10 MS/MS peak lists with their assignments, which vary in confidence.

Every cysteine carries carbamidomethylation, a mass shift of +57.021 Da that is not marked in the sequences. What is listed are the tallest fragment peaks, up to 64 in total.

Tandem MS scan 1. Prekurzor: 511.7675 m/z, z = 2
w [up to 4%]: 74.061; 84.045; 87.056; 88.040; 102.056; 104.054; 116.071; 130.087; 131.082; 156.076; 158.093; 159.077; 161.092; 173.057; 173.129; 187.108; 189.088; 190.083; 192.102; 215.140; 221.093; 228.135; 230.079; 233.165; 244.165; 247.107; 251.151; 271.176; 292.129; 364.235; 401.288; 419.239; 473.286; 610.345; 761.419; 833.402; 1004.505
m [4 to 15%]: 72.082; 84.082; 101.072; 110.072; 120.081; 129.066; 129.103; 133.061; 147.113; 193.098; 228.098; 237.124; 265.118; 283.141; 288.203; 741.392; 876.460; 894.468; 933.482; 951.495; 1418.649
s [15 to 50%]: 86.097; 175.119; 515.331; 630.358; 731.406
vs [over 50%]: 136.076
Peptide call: AGYTDNIIR
Est. probability: 99%
Next best: none close
Modifications: none
Fragment assignments: imm(T) at 74.061 | imm(L/I) at 86.097 | imm(N) at 87.056 | imm(D) at 88.040 | a2 at 101.072 | b2 at 129.066 | imm(Y) at 136.076 | y1-NH3 at 158.093 | y1 at 175.119 | int. GY-CO at 193.098 | int. GY at 221.093 | int. NI at 228.135 | int. DN at 230.079 | int. YT-CO at 237.124 | int. YT-H2O at 247.107 | int. YT at 265.118 | y2-NH3 at 271.176 | y2 at 288.203 | b3 at 292.129 | y3 at 401.288 | y4 at 515.331 | y5 at 630.358 | y6 at 731.406 | y7-H2O at 876.460 | y7 at 894.468 | y8-H2O at 933.482 | y8 at 951.495

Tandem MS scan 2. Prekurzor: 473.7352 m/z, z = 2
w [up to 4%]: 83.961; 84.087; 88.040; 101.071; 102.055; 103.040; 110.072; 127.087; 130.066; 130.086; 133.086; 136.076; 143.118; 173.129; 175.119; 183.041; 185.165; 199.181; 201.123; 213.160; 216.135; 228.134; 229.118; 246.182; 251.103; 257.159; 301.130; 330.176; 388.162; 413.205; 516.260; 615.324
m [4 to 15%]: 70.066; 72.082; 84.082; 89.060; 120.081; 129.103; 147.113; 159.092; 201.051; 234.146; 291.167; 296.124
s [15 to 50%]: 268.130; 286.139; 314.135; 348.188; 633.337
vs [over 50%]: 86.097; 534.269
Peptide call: [Formyl]-DGLVWGGSK
Est. probability: 80%
Next best: none close
Fragment assignments: imm(V) at 72.082 | imm(K-NH3) at 84.082 | imm(L/I) at 86.097 | imm(D) at 88.040 | y1-H2O at 129.103 | y1-NH3 at 130.086 | y1 at 147.113 | imm(W) at 159.092 | b2-H2O at 183.041 | int. LV-CO at 185.165 | b2 at 201.051 | int. LV at 213.160 | y2-H2O at 216.135 | y2 at 234.146 | a3 at 286.139 | y3 at 291.167 | b3-H2O at 296.124 | int. WGG at 301.130 | b3 at 314.135 | y4-H2O at 330.176 | y4 at 348.188 | int. WGGS at 388.162 | b4 at 413.205 | y5-H2O at 516.260 | y5 at 534.269 | y6-H2O at 615.324 | y6 at 633.337

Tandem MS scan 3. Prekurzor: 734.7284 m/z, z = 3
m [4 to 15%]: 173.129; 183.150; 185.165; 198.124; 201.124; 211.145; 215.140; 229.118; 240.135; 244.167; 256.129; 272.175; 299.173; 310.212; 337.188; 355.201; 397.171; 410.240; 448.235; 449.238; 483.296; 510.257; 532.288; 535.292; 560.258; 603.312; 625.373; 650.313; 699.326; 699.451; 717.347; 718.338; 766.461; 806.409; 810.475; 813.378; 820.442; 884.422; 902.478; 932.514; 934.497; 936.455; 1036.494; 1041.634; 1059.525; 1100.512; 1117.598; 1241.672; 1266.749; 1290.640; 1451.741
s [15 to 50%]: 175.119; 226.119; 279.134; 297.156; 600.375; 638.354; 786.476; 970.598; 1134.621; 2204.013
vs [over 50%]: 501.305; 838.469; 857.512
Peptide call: TVKPTES[Phospho]IPQAIASVVPGTVK
Est. probability: 60%
Next best: TVKPT[Phospho]ESIPQAIASVVPGTVK, 20%; T[Phospho]VKPTESIPQAIASVVPGTVK, 5%
Localization is not certain.
Fragment assignments, taking the likeliest candidate: a2 at 173.129 | int. IP-CO at 183.150 | int. PQ-CO at 198.124 | b2 at 201.124 | int. IP at 211.145 | int. PQ at 226.119 | int. PGT at 256.129 | int. PQA at 297.156 | int. VPGT at 355.201 | int. IPQA at 410.240 | y5-H2O at 483.296 | y5 at 501.305 | y6 at 600.375 | b6-H2O at 638.354 | y7 at 699.451 | y8 at 786.476 | b8-H3PO4 at 838.469 | y9 at 857.512 | b8 at 936.455 | y10 at 970.598 | y11 at 1041.634 | b11-H3PO4 at 1134.621 | y13 at 1266.749

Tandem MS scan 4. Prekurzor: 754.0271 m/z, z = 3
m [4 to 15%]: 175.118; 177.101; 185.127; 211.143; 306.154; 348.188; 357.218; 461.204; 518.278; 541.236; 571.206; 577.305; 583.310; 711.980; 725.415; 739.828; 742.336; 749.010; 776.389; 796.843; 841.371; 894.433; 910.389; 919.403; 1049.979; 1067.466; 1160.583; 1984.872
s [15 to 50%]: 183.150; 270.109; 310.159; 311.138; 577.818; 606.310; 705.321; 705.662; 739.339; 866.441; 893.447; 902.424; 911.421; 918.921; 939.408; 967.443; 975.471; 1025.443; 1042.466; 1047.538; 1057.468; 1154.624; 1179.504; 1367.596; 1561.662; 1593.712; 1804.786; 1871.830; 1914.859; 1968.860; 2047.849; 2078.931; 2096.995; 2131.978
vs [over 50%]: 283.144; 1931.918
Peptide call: YFLSRPEIGEEFHVELEK and a calcium ion in place of two protons (+37.947 Da), position not fixed by the fragments
Est. probability: 90%
Next best: none close
Fragment assignments: a2 at 283.144 | b2 at 311.138 | int. FLS at 348.188 | y4 at 518.278 | y12-H2O²⁺ at 739.828 | b7 at 893.447 | y15²⁺ at 918.921 | y16²⁺ at 975.471 | b17²⁺ at 1057.468 | y9-H2O at 1179.504 | y11 at 1367.596 | y13 at 1593.712 | b15 at 1871.830 | y16-H2O at 1931.918 | b16 at 1984.872 | y17 at 2096.995

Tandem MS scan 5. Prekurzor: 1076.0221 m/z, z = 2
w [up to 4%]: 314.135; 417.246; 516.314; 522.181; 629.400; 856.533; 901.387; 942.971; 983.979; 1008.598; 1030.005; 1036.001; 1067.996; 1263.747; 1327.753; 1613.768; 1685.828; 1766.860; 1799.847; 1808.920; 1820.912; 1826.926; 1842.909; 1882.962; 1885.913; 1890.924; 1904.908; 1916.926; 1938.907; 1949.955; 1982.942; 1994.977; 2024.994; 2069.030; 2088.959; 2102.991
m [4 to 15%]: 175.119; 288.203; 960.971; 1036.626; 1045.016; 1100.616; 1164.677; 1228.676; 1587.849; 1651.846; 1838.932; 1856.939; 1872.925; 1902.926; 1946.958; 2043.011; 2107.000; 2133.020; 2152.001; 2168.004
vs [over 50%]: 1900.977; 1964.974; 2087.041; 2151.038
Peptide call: ADPTDSSQVGAPM[Oxidation]AGVLVELR and a sodium ion in place of a proton (+21.982 Da), position not fixed by the fragments
Est. probability: 90%
Next best: none close
Fragment assignments: y1 at 175.119 | y2 at 288.203 | int. DPT at 314.135 | y3 at 417.246 | y4 at 516.314 | b5 at 522.181 | y5 at 629.400 | y8 at 856.533 | y10 at 1100.616 | y12-CH4SO at 1164.677 | y12 at 1228.676 | y13-CH4SO at 1263.747 | y13 at 1327.753 | b19-CH4SO at 1799.847 | y19-CH4SO at 1900.977 | y19-H2O at 1946.958 | y19 at 1964.974 | p at 2151.038

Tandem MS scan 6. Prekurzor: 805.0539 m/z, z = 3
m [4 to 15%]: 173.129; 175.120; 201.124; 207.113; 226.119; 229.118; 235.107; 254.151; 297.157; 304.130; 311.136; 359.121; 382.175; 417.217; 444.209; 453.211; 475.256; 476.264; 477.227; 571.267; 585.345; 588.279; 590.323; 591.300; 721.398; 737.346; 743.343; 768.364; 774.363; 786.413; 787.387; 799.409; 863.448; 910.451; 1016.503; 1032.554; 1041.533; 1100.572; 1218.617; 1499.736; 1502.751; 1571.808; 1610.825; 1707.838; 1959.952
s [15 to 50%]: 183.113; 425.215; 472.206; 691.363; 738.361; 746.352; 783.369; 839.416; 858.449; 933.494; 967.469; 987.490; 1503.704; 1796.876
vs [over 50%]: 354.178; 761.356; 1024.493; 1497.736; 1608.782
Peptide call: ALCMGIGTVCEGEVELTLGSGEK isolated at M+3
Est. probability: 80%
Next best: none close
Fragment assignments: y5 at 477.227 | y6 at 590.323 | y7 at 691.363 | y9 at 933.494 | y20-H2O²⁺ at 1024.493 | y10 at 1032.554 | y12 at 1218.617 | y16 at 1707.838

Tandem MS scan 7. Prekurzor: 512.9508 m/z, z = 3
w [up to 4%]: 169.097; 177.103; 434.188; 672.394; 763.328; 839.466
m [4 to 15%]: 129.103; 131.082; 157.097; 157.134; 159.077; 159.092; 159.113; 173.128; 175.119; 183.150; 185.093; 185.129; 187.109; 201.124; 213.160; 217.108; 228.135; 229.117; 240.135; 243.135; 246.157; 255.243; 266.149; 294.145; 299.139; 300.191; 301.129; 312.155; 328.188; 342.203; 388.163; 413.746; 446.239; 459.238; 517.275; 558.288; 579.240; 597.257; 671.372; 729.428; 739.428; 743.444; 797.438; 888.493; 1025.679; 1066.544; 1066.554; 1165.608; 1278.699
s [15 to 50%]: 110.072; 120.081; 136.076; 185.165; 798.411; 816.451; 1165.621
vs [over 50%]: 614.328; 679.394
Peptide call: LAVDLLNPSPAAEAR
Est. probability: 99%
Next best: none close
Modifications: none
Fragment assignments: a2 at 157.134 | y1 at 175.119 | b2 at 185.129 | int. PAA at 240.135 | y2 at 246.157 | int. VDL at 328.188 | int. DLL at 342.203 | y4 at 446.239 | y5 at 517.275 | y6 at 614.328 | y8 at 798.411

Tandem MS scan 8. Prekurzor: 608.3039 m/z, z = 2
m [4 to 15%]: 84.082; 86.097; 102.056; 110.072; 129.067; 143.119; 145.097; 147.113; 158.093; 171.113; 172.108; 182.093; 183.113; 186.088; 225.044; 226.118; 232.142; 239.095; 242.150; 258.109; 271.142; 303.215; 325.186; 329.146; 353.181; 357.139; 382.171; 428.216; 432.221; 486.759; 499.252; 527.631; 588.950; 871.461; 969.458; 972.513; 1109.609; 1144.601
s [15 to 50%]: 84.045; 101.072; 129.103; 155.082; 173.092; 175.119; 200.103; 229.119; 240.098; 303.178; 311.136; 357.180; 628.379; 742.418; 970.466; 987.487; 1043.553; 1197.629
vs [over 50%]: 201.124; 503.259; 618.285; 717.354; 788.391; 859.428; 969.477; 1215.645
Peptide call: unassigned

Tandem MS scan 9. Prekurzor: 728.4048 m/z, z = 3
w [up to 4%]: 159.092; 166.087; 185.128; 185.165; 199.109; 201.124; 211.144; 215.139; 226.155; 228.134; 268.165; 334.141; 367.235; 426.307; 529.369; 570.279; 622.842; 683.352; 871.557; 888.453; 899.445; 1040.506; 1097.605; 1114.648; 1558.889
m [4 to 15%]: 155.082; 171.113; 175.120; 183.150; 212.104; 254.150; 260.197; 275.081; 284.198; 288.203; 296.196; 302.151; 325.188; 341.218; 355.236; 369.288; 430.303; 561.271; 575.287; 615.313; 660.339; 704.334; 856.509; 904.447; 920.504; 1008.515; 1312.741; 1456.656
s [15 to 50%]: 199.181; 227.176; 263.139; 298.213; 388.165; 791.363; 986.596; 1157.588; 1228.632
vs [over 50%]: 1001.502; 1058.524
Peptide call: NCLILSLGPTQN[Deamidated]GATLVGLIK
Est. probability: 90%
Next best: none close
Modifications: deamidation on N12
Fragment assignments: y2 at 260.197 | b2 at 275.081 | b3 at 388.165 | y4 at 430.303 | y5 at 529.369 | b6-H2O at 683.352 | y9 at 871.557 | y10 at 986.596 | y11 at 1114.648 | y13 at 1312.741

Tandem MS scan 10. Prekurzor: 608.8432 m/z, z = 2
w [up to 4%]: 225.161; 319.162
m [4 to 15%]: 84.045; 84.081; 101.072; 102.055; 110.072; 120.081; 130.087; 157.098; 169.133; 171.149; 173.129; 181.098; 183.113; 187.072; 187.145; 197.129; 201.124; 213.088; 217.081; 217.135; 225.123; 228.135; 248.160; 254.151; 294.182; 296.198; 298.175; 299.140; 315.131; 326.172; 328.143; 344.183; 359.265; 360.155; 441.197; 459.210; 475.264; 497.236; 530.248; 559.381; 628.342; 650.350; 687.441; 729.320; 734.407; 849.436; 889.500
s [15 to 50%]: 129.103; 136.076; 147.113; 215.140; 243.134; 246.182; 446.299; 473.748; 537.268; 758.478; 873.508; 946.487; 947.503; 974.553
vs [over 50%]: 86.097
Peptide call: [Formyl]-TLTDAQISIVK
Est. probability: 80%
Next best: T[Formyl]LTDAQISIVK, 5%
Localization is not certain.
Fragment assignments, taking the likeliest candidate: imm(Q-NH3) at 84.045 | imm(K-NH3) at 84.081 | imm(L/I) at 86.097 | imm(Q) at 101.072 | a1 at 102.055 | y1-H2O at 129.103 | y1-NH3 at 130.087 | y1 at 147.113 | int. IS-CO at 173.129 | int. IS-H2O at 183.113 | int. DA at 187.072 | int. IS at 201.124 | a2 at 215.140 | int. TD at 217.081 | b2-H2O at 225.123 | b2 at 243.134 | y2 at 246.182 | int. DAQ at 315.131 | b3-H2O at 326.172 | b3 at 344.183 | y3 at 359.265 | b4-H2O at 441.197 | y4 at 446.299 | b4 at 459.210 | b5 at 530.248 | y5 at 559.381 | y6 at 687.441 | y7 at 758.478 | y8 at 873.508 | y9 at 974.553

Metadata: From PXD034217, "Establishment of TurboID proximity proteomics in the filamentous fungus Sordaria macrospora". Organism of origin: Sordaria macrospora. The protein sample was treated with trypsin for digestion. Run on Q Exactive HF. The peak lists were processed by MaxQuant, which moves fragments of known charge to their 1+ m/z.